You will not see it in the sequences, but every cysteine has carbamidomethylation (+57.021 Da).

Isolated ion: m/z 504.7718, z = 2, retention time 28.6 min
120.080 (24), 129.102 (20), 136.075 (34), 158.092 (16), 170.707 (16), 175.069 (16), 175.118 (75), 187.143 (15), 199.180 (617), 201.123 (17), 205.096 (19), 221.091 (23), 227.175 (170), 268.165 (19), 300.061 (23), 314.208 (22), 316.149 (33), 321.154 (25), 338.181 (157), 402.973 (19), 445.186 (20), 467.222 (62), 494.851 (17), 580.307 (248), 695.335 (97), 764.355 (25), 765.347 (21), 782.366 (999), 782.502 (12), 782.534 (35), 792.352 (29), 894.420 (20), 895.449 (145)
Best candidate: LLSDLEYR
Assignment confidence: almost certain
Close rivals: n/a
Mods: none; Chemical formula: C45H73N11O15; Monoisotopic mass: 1007.5288 Da; Precursor mass error: +0.3 ppm; Explained intensity: 89%; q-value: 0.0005; Taxon: Arabidopsis thaliana; Observed mass: 1007.529 Da
Fragment matches:
120.080 24 unassigned
129.102 20 unassigned
136.075 34 imm Y
158.092 16 y1-NH3
170.707 16 unassigned
175.069 16 unassigned
175.118 75 y1
187.143 15 unassigned
199.180 617 a2
201.123 17 int LS
205.096 19 unassigned
221.091 23 unassigned
227.175 170 b2
268.165 19 unassigned
300.061 23 unassigned
314.208 22 b3
316.149 33 int LSD
321.154 25 y2-NH3
338.181 157 y2
402.973 19 unassigned
445.186 20 unassigned
467.222 62 y3
494.851 17 unassigned
580.307 248 y4
695.335 97 y5
764.355 25 y6-H2O
765.347 21 y6-NH3
782.366 999 y6
782.502 12 unassigned
782.534 35 unassigned
792.352 29 unassigned
894.420 20 unassigned
895.449 145 y7

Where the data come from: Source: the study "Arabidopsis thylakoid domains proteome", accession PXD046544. This sample is of Arabidopsis thaliana origin. Sample conditions: strain: Col-0; genotype: wild type; material: thylakoid grana fraction. Digestion was done with trypsin. Instrument: Q Exactive; fragmentation: HCD.